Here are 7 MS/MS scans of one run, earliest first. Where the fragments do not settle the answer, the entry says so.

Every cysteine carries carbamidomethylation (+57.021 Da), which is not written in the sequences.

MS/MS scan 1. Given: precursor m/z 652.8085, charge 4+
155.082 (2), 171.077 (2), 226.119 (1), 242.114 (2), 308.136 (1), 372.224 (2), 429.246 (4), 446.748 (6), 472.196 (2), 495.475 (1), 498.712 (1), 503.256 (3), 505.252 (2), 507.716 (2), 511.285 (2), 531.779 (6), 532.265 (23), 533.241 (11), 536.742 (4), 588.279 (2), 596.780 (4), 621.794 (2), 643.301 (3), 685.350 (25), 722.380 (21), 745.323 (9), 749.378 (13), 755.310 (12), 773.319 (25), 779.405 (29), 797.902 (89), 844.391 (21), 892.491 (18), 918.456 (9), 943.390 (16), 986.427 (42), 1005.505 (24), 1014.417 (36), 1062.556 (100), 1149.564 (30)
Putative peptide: GDRGENGSP[+15.9949]GAPGAP[+15.9949]GHP[+15.9949]GPP[+15.9949]GPVGPAGK, probability 0.35 / other, probability 0.65
Precursor neutral mass: 2607.205 Da
Ion assignments: y12 at 1062.556; y18++ at 797.902; a11 at 986.427; b11 at 1014.417; b8 at 773.319; y15++ at 685.350; y18+++ at 532.265; y10 at 892.491; b10 at 943.390; y17++ at 749.378; b8-H2O at 755.310; a8 at 745.323; y21++ at 918.456; y12++ at 531.779; y10++ at 446.748; y5 at 429.246; P[+15.9949]GA internal at 242.114; y4 at 372.224; b10++ at 472.196; y6-NH3 at 511.285; PG internal at 155.082; P[+15.9949]G internal at 171.077; b11++ at 507.716; P[+15.9949]GH internal at 308.136; GAP internal at 226.119; b11-H2O++ at 498.712

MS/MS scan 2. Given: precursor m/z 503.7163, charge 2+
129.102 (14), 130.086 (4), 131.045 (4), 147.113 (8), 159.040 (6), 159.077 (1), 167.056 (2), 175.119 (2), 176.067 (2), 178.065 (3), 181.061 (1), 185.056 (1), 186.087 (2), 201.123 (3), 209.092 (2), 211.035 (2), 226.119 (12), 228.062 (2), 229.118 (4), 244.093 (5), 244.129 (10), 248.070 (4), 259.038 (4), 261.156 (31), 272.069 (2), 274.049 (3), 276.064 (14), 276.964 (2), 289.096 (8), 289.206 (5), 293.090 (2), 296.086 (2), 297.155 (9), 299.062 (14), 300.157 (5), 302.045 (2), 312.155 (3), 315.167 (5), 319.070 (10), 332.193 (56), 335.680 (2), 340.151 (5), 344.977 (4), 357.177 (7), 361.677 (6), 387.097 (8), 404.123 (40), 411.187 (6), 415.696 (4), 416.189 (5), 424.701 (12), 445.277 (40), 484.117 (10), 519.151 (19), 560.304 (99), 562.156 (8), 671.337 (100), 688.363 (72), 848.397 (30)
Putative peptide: [+43.0058]-DCQDIANK, probability 0.90
Chemical formula: C38H63N13O17S
Intensity explained: 79%
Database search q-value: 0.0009
Precursor neutral mass: 1005.418 Da
Residues whose order the peaks leave open: none
Ion assignments: y6-NH3 at 671.337; y5 at 560.304; y6 at 688.363; y3 at 332.193; CQD internal at 404.123; y4 at 445.277; y2 at 261.156; y7 at 848.397; y1-H2O at 129.102; y7++ at 424.701; b2 at 319.070; y2-NH3 at 244.129; CQ internal at 289.096; b4 at 562.156; y1 at 147.113; QDI internal at 357.177; b1 at 159.040; y7-NH3++ at 416.189; y3-NH3 at 315.167; QD internal at 244.093; DIA internal at 300.157; DI internal at 229.118; y1-NH3 at 130.086; a1 at 131.045; y7-H2O++ at 415.696; DI-CO internal at 201.123; y6-H2O++ at 335.680; AN internal at 186.087

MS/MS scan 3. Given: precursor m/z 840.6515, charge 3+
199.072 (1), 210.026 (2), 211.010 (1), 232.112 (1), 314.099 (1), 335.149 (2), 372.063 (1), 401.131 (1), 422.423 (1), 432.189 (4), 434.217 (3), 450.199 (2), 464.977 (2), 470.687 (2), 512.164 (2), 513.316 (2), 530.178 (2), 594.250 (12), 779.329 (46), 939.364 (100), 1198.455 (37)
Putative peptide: EN[+0.9840]SSEICSNNGECVCGQCVCR, probability 0.80 / ENSSEICSNN[+0.9840]GECVCGQCVCR, probability 0.05 / other, probability 0.15
Precursor neutral mass: 2518.933 Da
Ion assignments (top candidate): y7 at 939.364; y6 at 779.329; y9 at 1198.455; y4 at 594.250; y3 at 434.217; b5-H2O at 530.178; y2 at 335.149; b4-H2O at 401.131; b3-H2O at 314.099

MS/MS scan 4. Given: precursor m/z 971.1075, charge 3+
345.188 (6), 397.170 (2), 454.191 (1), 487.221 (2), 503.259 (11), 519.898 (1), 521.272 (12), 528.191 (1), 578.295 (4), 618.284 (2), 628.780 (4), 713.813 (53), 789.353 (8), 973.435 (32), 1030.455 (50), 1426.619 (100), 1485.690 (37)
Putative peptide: GPP[+15.9949]GPVGPP[+15.9949]GSNGPVGEP[+15.9949]GPEGP[+15.9949]AGNDGTP[+15.9949]GR, probability 0.35 / other, probability 0.65
Precursor neutral mass: 2910.301 Da
Ion assignments: y15 at 1426.619; y15++ at 713.813; y11 at 1030.455; b17 at 1485.690; y10 at 973.435; b6 at 521.272; y5 at 503.259; y8 at 789.353; y3 at 345.188; y13++ at 628.780; b7 at 578.295; EP[+15.9949]GP internal at 397.170; y6 at 618.284; y10++ at 487.221; P[+15.9949]GPEG internal at 454.191

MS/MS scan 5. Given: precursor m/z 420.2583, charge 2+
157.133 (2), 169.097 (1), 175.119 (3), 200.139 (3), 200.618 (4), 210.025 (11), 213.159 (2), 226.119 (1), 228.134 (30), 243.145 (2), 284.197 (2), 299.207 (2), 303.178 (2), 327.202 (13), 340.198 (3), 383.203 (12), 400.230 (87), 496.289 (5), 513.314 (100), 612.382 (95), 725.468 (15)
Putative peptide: NLVLGAPR, probability 0.99
Chemical formula: C37H66N12O10
Intensity explained: 95%
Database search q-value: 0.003
Precursor neutral mass: 838.502 Da
Residues whose order the peaks leave open: G5-P7
Ion assignments: y5 at 513.314; y6 at 612.382; y4 at 400.230; b2 at 228.134; y7 at 725.468; b3 at 327.202; y4-NH3 at 383.203; y5-NH3 at 496.289; y4++ at 200.618; a2 at 200.139; y1 at 175.119; a3 at 299.207; LV internal at 213.159; GAP internal at 226.119; AP internal at 169.097

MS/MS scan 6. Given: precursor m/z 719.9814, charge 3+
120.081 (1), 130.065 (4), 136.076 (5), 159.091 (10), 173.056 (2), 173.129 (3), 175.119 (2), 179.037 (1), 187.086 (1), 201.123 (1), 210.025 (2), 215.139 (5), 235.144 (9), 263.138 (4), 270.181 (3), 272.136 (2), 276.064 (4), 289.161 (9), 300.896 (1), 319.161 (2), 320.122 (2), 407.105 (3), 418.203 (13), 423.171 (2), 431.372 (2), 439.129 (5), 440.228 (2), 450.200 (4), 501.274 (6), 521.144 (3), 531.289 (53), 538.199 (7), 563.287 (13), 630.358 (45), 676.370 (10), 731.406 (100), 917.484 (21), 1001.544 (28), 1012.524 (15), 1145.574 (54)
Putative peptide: VYCDMNTENGGWTVIQ[+0.9840]NR, probability 0.98
Chemical formula: C90H136N26O32S2
Intensity explained: 76%
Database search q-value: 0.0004
Precursor neutral mass: 2156.922 Da
Residues whose order the peaks leave open: V1-Y2, M5-E8, N9-G11
Ion assignments: y6 at 731.406; y10 at 1145.574; y4 at 531.289; y5 at 630.358; y7 at 917.484; y3 at 418.203; Imm-W at 159.091; a2 at 235.144; y2 at 289.161; b4 at 538.199; YCD internal at 439.129; Imm-Y at 136.076; b2 at 263.138; CD internal at 276.064; CDM internal at 407.105; TV-CO internal at 173.129; y1 at 175.119; b3 at 423.171; y2-NH3 at 272.136; TV internal at 201.123

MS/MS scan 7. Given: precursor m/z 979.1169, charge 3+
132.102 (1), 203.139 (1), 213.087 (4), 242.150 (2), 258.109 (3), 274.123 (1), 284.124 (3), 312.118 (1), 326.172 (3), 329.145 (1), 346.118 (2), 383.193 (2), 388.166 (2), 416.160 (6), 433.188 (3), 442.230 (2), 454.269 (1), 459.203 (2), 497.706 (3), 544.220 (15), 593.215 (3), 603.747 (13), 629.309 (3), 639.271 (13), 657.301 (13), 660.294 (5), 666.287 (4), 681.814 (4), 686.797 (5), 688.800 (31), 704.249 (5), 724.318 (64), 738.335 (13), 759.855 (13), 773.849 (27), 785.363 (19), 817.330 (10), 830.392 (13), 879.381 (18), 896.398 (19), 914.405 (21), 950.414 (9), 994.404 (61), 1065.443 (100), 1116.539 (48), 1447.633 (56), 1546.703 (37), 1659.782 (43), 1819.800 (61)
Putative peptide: APDAGGCLHADPDLGVLCPTGCQLQEAL, probability 0.90
Chemical formula: C122H195N35O43S3
Intensity explained: 71%
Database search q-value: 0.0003
Precursor neutral mass: 2934.329 Da
Residues whose order the peaks leave open: A1-D3, A4-H9, P12-D13, L14-G15, P19-E26
Ion assignments: b11 at 1065.443; b15++ at 724.318; b18 at 1819.800; b15 at 1447.633; y10 at 1116.539; b17 at 1659.782; b16 at 1546.703; b16++ at 773.849; b9 at 879.381; PTGCQ internal at 544.220; PTGCQL internal at 657.301; b17++ at 830.392; b13++ at 639.271; b10 at 950.414; CPTG internal at 416.160; b14-H2O++ at 686.797; PD internal at 213.087; b3 at 284.124; QE internal at 258.109; PDL internal at 326.172; y4-H2O at 442.230; GCQL internal at 459.203; QL internal at 242.150; GCQ internal at 346.118; PDLG internal at 383.193; GGCL internal at 388.166; y1 at 132.102; QEA internal at 329.145; CL internal at 274.123; y2 at 203.139

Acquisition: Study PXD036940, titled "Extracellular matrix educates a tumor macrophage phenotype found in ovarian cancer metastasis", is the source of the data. Species: Homo sapiens. Experimental condition: clinical group: ovarian cancer metastasis; extract: ECM enrichment, urea solubilization, trypsin digest. The proteins had been digested by trypsin. Acquired on Q Exactive.